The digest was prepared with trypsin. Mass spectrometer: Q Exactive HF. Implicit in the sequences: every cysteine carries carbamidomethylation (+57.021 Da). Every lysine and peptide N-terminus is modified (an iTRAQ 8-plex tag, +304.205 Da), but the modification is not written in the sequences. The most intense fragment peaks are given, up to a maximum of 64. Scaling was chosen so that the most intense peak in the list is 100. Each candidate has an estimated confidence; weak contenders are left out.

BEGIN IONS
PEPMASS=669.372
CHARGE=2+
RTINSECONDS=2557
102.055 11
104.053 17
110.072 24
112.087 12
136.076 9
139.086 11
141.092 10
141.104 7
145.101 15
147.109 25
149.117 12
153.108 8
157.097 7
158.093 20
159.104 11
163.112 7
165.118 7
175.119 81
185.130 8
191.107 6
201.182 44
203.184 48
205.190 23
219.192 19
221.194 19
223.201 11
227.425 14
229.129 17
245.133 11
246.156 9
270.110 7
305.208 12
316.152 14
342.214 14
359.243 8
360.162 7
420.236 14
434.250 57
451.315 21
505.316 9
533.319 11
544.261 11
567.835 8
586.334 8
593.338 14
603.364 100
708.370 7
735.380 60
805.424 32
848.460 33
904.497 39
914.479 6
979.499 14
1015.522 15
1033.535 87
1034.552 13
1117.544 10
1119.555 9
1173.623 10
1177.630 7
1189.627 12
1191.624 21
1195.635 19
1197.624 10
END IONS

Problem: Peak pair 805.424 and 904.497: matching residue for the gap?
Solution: The difference is 99.073, which corresponds to valine (V), residue mass 99.068.

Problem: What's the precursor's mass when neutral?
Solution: The calculation (m/z − 1.00728) × 2 returns 1336.729 Da.

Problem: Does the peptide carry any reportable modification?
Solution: No, nothing to report.

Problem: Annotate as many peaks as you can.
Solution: y1 175.119, y2 246.156, y3 359.243, y5 603.364, y7 805.424, y8 904.497, b1 434.250, b2 533.319, b4 735.380, b5 848.460, b6 979.499, y1-17 158.093, y2-17 229.129, y3-17 342.214, y5-17 586.334, internal LA 185.130, internal LM 245.133, internal SDL 316.152, internal DLM 360.162, imm E 102.055, imm M 104.053, imm R-17 112.087

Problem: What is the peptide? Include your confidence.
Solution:
1. EVSDLMLAR (0.99)